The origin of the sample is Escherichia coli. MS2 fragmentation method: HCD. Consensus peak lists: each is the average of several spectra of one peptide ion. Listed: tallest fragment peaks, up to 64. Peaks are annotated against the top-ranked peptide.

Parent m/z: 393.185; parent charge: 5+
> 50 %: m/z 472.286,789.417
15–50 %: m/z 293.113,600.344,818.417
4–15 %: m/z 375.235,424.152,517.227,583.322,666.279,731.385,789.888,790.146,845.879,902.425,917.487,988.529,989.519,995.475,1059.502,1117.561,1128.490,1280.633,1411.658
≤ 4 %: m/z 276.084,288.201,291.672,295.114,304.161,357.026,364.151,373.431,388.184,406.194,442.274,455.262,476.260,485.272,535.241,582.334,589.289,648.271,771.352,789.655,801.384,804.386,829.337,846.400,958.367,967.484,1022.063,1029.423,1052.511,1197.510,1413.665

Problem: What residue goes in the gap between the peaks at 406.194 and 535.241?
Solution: The distance between the peaks is 129.047, which fits the residue mass of glutamate (E), 129.043.

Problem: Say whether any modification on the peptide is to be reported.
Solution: Yes. On the peptide: oxidation on M5.

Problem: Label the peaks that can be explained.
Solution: 288.201 is y2, 375.235 is y3, 472.286 is y4, 600.344 is y5, 731.385 is y6, 818.417 is y7, 917.487 is y8, 988.529 is y9, 1117.561 is y10, 1280.633 is y11, 406.194 is b3, 535.241 is b4, 455.262 is y4-17, 582.334 is y5-18, 583.322 is y5-17, 291.672 is y5-18(2+), 801.384 is y7-17, 388.184 is b3-18, 517.227 is b4-18, 293.113 is internal YE, 364.151 is internal YEA, 989.519 is y9+i

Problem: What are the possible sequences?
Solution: EIYEM[Oxidation]YEAVSMQPSLR, probability 0.95

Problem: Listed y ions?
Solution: y2, y3, y4, y5, y6, y7, y8, y9, y10 and y11.

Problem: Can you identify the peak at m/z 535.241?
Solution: Peak m/z 535.241 -> b4: the first 4 residues (EIYE), charge 1+.

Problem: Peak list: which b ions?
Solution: b3 and b4.